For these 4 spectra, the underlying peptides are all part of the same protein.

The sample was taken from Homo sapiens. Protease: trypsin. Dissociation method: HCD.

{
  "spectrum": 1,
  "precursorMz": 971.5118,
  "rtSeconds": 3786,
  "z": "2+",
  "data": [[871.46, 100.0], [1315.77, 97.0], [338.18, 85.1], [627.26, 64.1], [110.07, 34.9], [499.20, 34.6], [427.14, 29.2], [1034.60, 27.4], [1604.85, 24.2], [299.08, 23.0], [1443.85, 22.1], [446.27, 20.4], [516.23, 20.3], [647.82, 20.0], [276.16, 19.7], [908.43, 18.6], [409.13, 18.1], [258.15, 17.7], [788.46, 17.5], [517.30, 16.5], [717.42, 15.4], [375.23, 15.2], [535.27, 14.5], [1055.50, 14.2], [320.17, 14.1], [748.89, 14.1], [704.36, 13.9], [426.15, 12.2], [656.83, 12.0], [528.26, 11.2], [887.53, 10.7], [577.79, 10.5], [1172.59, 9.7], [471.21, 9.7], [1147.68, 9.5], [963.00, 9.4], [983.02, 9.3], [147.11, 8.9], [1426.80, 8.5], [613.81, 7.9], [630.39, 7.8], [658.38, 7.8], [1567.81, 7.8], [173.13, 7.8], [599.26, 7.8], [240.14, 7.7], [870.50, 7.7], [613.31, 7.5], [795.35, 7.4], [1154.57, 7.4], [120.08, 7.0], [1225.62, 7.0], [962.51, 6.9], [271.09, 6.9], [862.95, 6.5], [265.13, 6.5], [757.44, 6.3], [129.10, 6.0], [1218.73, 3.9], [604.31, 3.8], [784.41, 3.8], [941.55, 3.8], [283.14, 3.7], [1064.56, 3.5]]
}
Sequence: TVHC[+57.0215]Q[+0.9840]PAIFVASLAAVEK
Assignment confidence: fairly confident, 90%
Annotation: 147.11 y1+ | 276.16 y2+ | 375.23 y3+ | 446.27 y4+ | 517.30 y5+ | 630.39 y6+ | 717.42 y7+ | 788.46 y8+ | 887.53 y9+ | 1034.60 y10+ | 1147.68 y11+ | 1218.73 y12+ | 1315.77 y13+ | 1604.85 y15+ | 871.46 y16++ | 338.18 b3+ | 627.26 b5+ | 795.35 b7+ | 908.43 b8+ | 1055.50 b9+ | 528.26 b9++ | 1154.57 b10+ | 577.79 b10++ | 1225.62 b11+ | 613.31 b11++ | 656.83 b12++ | 748.89 b14++ | 1567.81 b15+ | 784.41 b15++ | 129.10 y1-H2O+ | 258.15 y2-H2O+ | 870.50 y9-NH3+ | 1426.80 y14-H2O+ | 862.95 y16-NH3++ | 320.17 b3-H2O+ | 604.31 b11-H2O++ | 647.82 b12-H2O++ | 704.36 b13-H2O++ | 173.13 a2+ | 599.26 a5+ | 962.51 precursor-H2O++ | 963.00 precursor-NH3++ | 427.14 HC[+57.0215]Q[+0.9840] internal | 110.07 imm(H) | 120.08 imm(F) | 613.81 b11++ isotope

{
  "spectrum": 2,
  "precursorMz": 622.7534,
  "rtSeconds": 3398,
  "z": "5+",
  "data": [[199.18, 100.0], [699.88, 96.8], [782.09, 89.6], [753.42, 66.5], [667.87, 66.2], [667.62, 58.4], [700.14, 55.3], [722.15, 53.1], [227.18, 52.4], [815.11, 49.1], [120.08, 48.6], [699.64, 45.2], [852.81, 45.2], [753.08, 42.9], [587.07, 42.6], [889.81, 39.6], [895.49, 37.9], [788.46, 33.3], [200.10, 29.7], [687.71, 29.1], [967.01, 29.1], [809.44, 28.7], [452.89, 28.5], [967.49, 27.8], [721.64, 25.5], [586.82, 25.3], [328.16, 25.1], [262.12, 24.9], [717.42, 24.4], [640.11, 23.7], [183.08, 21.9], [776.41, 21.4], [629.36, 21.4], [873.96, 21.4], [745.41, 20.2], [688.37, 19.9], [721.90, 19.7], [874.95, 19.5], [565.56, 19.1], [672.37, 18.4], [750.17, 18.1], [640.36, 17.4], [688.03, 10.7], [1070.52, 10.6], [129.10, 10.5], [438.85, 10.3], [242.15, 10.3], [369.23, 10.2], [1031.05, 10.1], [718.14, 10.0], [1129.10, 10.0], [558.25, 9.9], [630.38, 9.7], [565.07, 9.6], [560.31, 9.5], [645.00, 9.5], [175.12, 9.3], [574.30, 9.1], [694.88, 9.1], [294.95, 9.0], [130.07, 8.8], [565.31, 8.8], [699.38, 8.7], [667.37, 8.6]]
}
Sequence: LLAQQLVSPVKWEQTMHAIYERKKGR
Assignment confidence: confident, 99%
Annotation: 175.12 y1+ | 629.36 y10++ | 694.88 y11++ | 745.41 y12++ | 809.44 y13++ | 873.96 y14++ | 967.01 y15++ | 645.00 y15+++ | 1129.10 y18++ | 753.08 y18+++ | 782.09 y19+++ | 815.11 y20+++ | 852.81 y21+++ | 895.49 y22+++ | 227.18 b2+ | 1031.05 b18++ | 687.71 b18+++ | 199.18 a2+ | 328.16 AQQ internal | 753.42 y18+++ isotope

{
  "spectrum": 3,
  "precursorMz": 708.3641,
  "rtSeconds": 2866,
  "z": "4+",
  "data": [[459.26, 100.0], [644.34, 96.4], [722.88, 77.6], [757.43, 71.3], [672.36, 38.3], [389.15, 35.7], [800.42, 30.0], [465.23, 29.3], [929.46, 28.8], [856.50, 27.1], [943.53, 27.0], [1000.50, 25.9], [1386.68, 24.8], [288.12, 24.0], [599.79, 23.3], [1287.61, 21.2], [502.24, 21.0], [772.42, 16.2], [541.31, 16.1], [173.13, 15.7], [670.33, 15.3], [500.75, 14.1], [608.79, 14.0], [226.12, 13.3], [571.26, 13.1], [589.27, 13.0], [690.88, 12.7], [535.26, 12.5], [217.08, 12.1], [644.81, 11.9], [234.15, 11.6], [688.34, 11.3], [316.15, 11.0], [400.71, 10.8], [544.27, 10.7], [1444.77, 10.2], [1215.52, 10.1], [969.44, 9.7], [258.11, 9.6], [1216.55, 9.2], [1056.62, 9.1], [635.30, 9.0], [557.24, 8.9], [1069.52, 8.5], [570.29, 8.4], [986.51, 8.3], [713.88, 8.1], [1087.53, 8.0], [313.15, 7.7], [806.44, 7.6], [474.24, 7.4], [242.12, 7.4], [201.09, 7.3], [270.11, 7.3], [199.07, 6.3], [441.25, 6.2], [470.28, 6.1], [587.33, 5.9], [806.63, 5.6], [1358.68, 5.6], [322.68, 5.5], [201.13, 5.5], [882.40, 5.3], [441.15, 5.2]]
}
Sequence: IRAEAMQEASEAVPSGM[+15.9949]LSVLGQPQSK
Assignment confidence: confident, 99%
Annotation: 234.15 y2+ | 459.26 y4+ | 644.34 y6+ | 757.43 y7+ | 856.50 y8+ | 943.53 y9+ | 1056.62 y10+ | 1444.77 y14+ | 722.88 y14++ | 772.42 y15++ | 470.28 b4+ | 541.31 b5+ | 672.36 b6+ | 800.42 b7+ | 400.71 b7++ | 929.46 b8+ | 465.23 b8++ | 1000.50 b9+ | 500.75 b9++ | 1087.53 b10+ | 544.27 b10++ | 608.79 b11++ | 1287.61 b12+ | 1386.68 b13+ | 441.25 y4-H2O+ | 570.29 y5-NH3+ | 690.88 y14-CH4SO++ | 713.88 y14-H2O++ | 1069.52 b10-H2O+ | 535.26 b10-H2O++ | 599.79 b11-H2O++ | 635.30 b12-H2O++ | 1358.68 a13+ | 173.13 LS-CO internal | 199.07 SE-H2O internal | 201.09 AE internal | 201.13 LS internal | 217.08 SE internal | 226.12 QP internal | 242.12 PSG internal | 258.11 QE internal | 270.11 EAS-H2O internal | 288.12 EAS internal | 313.15 PQS internal | 389.15 MQE internal | 502.24 PSGM[+15.9949]L internal | 589.27 PSGM[+15.9949]LS internal

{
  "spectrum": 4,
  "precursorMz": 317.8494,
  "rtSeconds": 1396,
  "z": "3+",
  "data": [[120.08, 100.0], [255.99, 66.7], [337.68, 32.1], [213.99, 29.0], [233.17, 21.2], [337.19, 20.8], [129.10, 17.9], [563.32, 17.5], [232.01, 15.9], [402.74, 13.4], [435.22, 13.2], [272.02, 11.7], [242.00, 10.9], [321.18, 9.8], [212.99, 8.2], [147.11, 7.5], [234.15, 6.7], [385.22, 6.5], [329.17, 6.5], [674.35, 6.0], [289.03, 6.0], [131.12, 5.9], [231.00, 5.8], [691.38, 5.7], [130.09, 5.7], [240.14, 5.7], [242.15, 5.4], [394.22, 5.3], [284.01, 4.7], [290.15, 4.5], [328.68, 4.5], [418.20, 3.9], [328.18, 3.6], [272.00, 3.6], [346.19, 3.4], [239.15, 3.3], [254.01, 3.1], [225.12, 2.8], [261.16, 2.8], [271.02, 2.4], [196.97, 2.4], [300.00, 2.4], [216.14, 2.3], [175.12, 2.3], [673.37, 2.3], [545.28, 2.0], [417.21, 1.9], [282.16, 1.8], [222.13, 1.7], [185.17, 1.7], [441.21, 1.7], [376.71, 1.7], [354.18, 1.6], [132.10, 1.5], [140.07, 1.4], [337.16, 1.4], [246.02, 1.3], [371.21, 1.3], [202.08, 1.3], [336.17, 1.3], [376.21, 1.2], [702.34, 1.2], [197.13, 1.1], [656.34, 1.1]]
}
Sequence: FLQKNSSK
Assignment confidence: confident, 99%
Annotation: 147.11 y1+ | 234.15 y2+ | 321.18 y3+ | 435.22 y4+ | 563.32 y5+ | 282.16 y5++ | 691.38 y6+ | 346.19 y6++ | 402.74 y7++ | 261.16 b2+ | 129.10 y1-H2O+ | 130.09 y1-NH3+ | 216.14 y2-H2O+ | 417.21 y4-H2O+ | 418.20 y4-NH3+ | 673.37 y6-H2O+ | 674.35 y6-NH3+ | 337.19 y6-H2O++ | 337.68 y6-NH3++ | 394.22 y7-NH3++ | 371.21 b3-H2O+ | 233.17 a2+ | 202.08 NS internal | 242.15 LQ internal | 120.08 imm(F)

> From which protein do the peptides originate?
Malonyl-CoA-acyl carrier protein transacylase, mitochondrial (MCAT, Q8IVS2).

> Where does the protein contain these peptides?
TVHCQPAIFVASLAAVEK (117-134), IRAEAMQEASEAVPSGMLSVLGQPQSK (177-203), FLQKNSSK (247-254), LLAQQLVSPVKWEQTMHAIYERKKGR (315-340).

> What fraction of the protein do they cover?
A total of 79 of 390 residues (20%).